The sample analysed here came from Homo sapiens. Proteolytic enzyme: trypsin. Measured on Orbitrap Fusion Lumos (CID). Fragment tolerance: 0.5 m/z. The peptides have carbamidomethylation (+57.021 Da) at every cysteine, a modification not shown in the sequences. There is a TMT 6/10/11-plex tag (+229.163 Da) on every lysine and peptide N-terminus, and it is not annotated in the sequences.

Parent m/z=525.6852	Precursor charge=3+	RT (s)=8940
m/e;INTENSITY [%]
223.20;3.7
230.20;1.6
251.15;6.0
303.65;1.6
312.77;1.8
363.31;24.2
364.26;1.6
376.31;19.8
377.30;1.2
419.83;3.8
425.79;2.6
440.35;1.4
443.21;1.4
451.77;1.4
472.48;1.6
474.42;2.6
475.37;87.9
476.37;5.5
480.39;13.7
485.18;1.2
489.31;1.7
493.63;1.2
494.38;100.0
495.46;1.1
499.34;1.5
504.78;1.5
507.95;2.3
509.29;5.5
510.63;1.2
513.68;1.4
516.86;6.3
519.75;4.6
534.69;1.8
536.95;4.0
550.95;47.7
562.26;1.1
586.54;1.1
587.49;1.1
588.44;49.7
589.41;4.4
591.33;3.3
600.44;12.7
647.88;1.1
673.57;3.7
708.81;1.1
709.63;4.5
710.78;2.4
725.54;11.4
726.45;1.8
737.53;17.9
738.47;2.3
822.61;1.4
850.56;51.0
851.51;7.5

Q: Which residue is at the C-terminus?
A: Lysine, K.

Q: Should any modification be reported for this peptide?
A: No.

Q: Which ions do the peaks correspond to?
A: y1 376.31 | y2 475.37 | y3 588.44 | y4 725.54 | y4^2 363.31 | y5^2 419.83 | b5 737.53 | b6 850.56 | b6^2 425.79 | b7^2 494.38 | b8^2 550.95 | b9^2 600.44 | b3-H2O 509.29 | precursor-H2O^3 519.75 | y1 13C 377.30 | y3 13C 589.41 | y4 13C 726.45 | b5 13C 738.47 | b6 13C 851.51

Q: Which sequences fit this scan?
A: PLSPILHIVK - very strong, 99%

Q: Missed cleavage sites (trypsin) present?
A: The peptide contains none.

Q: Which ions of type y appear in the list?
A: y1, y2, y3, y4 and y5.

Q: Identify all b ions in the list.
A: b5, b6, b7, b8 and b9.

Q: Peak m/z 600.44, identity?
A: The peak at m/z 600.44 is assigned to b9^2, which represents the first 9 residues (PLSPILHIV), charge 2+.